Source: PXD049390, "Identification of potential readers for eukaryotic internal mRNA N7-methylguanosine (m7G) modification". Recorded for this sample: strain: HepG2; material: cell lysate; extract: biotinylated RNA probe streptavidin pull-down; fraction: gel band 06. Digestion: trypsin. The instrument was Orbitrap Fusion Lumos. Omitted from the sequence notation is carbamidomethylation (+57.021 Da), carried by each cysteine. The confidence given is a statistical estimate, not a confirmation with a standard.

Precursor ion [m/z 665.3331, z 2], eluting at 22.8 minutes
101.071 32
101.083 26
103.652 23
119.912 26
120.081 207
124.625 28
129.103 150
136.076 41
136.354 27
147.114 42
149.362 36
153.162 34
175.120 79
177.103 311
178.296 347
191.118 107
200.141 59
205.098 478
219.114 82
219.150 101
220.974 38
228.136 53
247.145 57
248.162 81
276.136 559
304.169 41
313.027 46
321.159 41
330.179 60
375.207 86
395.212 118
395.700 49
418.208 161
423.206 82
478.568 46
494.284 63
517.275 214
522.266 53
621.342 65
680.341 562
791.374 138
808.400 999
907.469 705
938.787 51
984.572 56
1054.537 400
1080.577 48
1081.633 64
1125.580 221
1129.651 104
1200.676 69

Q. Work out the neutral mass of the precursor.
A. 1328.652 Da, the result of (m/z minus 1.00728) times 2.

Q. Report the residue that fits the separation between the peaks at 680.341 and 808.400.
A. The gap equals 128.059 and corresponds to glutamine (Q), which has a residue mass of 128.059.

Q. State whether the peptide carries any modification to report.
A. No, none to report.

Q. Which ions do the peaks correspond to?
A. 175.12 = y1, 418.21 = y3, 517.28 = y4, 680.34 = y5, 808.40 = y6, 907.47 = y7, 1054.54 = y8, 1125.58 = y9, 205.10 = b2, 276.14 = b3, 423.21 = b4, 791.37 = y6-NH3, 395.70 = y6-H2O 2+, 177.10 = a2, 395.21 = a4, 191.12 = int(FA-CO), 200.14 = int(VQ-CO), 219.11 = int(FA), 219.15 = int(FV-CO), 228.14 = int(VQ), 247.15 = int(FV), 375.21 = int(FVQ), 101.07 = Imm-Q, 120.08 = Imm-F, 136.08 = Imm-Y

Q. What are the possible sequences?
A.
#1 GFAFVQYVNER: very high

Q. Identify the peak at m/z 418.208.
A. The ion at m/z 418.208 is y3, corresponding to the last 3 residues (NER), charge 1+.

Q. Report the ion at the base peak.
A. The annotation at m/z 808.400 is y6, which stands for the last 6 residues (QYVNER), charge 1+.

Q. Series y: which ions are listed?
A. y1, y3, y4, y5, y6, y7, y8 and y9.